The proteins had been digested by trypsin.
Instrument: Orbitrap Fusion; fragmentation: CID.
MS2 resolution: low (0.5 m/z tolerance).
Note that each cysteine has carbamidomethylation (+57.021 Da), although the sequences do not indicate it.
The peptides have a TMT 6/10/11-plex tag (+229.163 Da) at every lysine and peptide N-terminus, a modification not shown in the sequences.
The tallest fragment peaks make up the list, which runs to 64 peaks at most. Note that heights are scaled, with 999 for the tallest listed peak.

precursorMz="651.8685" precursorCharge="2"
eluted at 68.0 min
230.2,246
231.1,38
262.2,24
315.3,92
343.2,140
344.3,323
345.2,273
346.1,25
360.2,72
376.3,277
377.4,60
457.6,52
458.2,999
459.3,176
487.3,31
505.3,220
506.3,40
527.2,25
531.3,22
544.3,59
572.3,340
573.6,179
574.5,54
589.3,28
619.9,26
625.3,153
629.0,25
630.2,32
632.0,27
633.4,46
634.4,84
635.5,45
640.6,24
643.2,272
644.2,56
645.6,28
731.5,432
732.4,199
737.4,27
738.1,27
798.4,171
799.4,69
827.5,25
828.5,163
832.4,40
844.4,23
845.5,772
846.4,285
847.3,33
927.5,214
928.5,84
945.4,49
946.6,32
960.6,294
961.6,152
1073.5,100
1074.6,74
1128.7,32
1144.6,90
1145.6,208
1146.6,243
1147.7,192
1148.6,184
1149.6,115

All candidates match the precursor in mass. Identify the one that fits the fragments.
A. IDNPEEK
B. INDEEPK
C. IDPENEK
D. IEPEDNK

Which one? A, IDNPEEK.

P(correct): 99%
Peak assignments: y1 +K (376.3), y2 +E (505.3), y3 +E (634.4), y4 +P (731.5), y5 +N (845.5), y6 +D (960.6), b1 +I (343.2), b2 +D (458.2), b3 +N (572.3), b5 +PE (798.4), b6 +E (927.5), y2-H2O (487.3), y5-H2O (827.5), y5-NH3 (828.5), a1 (315.3), a3 (544.3), y1 isotope (377.4), b2 isotope (459.3), y2 isotope (506.3), y3 isotope (635.5), y4 isotope (732.4), b5 isotope (799.4), y5 isotope (846.4), b6 isotope (928.5), y6 isotope (961.6)